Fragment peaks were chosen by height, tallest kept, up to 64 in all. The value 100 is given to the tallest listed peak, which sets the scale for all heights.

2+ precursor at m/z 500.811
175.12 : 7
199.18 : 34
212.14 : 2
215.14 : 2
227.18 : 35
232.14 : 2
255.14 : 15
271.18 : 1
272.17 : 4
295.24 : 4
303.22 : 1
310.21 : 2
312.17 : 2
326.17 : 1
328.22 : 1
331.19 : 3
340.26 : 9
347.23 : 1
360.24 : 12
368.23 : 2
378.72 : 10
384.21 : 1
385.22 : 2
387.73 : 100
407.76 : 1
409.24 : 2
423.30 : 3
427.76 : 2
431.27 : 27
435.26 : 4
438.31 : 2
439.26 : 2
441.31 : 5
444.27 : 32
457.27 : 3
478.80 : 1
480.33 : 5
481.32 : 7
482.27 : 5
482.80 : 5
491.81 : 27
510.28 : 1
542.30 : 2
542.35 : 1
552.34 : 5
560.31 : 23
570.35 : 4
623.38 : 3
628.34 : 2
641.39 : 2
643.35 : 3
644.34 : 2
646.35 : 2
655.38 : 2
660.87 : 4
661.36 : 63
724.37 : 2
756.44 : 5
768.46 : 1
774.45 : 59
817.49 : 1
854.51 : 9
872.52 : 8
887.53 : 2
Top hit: ILLTEAGRK (prob. 99%)
Formula: C44H81N13O13
Matched intensity: 83%
Cleavages seen: 8 of 8
Neutral mass: 999.607 Da
Residues whose order the peaks leave open: none
Labelled peaks:
175.12 : 7 (none)
199.18 : 34 (a2)
212.14 : 2 (none)
215.14 : 2 (internal-LT)
227.18 : 35 (b2)
232.14 : 2 (none)
255.14 : 15 (none)
271.18 : 1 (none)
272.17 : 4 (none)
295.24 : 4 (none)
303.22 : 1 (y2)
310.21 : 2 (internal-LLT-H2O)
312.17 : 2 (none)
326.17 : 1 (none)
328.22 : 1 (internal-LLT)
331.19 : 3 (y6^2)
340.26 : 9 (b3)
347.23 : 1 (none)
360.24 : 12 (y3)
368.23 : 2 (none)
378.72 : 10 (y7-H2O^2)
384.21 : 1 (none)
385.22 : 2 (none)
387.73 : 100 (y7^2)
407.76 : 1 (none)
409.24 : 2 (none)
423.30 : 3 (b4-H2O)
427.76 : 2 (b8^2)
431.27 : 27 (y4)
435.26 : 4 (y8-H2O^2)
438.31 : 2 (none)
439.26 : 2 (none)
441.31 : 5 (b4)
444.27 : 32 (y8^2)
457.27 : 3 (internal-LLTE)
478.80 : 1 (none)
480.33 : 5 (none)
481.32 : 7 (none)
482.27 : 5 (none)
482.80 : 5 (none)
491.81 : 27 (prec-H2O^2)
510.28 : 1 (none)
542.30 : 2 (y5-H2O)
542.35 : 1 (none)
552.34 : 5 (b5-H2O)
560.31 : 23 (y5)
570.35 : 4 (b5)
623.38 : 3 (b6-H2O)
628.34 : 2 (none)
641.39 : 2 (b6)
643.35 : 3 (y6-H2O)
644.34 : 2 (none)
646.35 : 2 (none)
655.38 : 2 (none)
660.87 : 4 (none)
661.36 : 63 (y6)
724.37 : 2 (none)
756.44 : 5 (y7-H2O)
768.46 : 1 (none)
774.45 : 59 (y7)
817.49 : 1 (none)
854.51 : 9 (b8)
872.52 : 8 (none)
887.53 : 2 (y8)

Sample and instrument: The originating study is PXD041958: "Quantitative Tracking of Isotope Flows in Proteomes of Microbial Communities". Sample details: organism: acid mine drainage microbial community; material: biofilm; time: time point 0; setting: laboratory bioreactor, 40 °C, aerobic. Digestion was done with trypsin. Instrument = LTQ Orbitrap Velos; fragmentation = CID.